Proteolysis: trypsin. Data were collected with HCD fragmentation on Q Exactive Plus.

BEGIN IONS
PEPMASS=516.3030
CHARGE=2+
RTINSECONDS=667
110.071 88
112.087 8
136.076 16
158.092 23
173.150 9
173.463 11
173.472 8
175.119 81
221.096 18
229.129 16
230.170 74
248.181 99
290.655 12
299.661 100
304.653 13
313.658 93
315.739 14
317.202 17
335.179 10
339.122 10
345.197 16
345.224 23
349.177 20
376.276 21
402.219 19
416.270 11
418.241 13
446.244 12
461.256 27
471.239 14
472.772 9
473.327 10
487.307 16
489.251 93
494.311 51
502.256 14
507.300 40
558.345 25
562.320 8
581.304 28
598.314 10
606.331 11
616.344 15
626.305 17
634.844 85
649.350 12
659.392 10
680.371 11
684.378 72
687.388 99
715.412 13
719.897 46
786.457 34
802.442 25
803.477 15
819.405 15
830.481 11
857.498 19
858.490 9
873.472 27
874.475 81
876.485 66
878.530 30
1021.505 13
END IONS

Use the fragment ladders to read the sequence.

Precursor at m/z 516.3030 and 2+, hence neutral mass 1030.591 Da.

The y ladder begins at 19.018 (water plus a proton) and is read from the C-terminus:
y1 175.119: +156.101 = R
y3 345.224: +170.105 = a gap consistent with A + V, or G + L/I
y? 616.344: +271.120 = a gap consistent with D + R
y? 715.412: +99.068 = V
Gap between the last y ion and the whole peptide (MH+): 316.19 = S with the terminal +229.16

b-ion series, N-terminus onward, starting at 1.007 (a proton):
b1 317.202: +316.195 = S with the terminal +229.16
b2 416.270: +99.068 = V
b3 487.307: +71.037 = A
b4 558.345: +71.038 = A
b5 687.388: +129.043 = E
b6 786.457: +99.069 = V
b7 857.498: +71.041 = A
Mass difference, last b ion to MH+ minus H2O: 156.09 = R

It matches (+229.16)-SVAAEVAR, which is 1030.597 Da by calculation.

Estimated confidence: very strong
Fragment annotation: imm(R-NH3) 112.087, y1-NH3 158.092, y1 175.119, y2-NH3 229.129, tag ion 230.170, b1 317.202, y3 345.224, b2 416.270, b3 487.307, parent-H2O++ 507.300, b4 558.345, y6 616.344, a5 659.392, b5 687.388, y7 715.412, b6 786.457, b7 857.498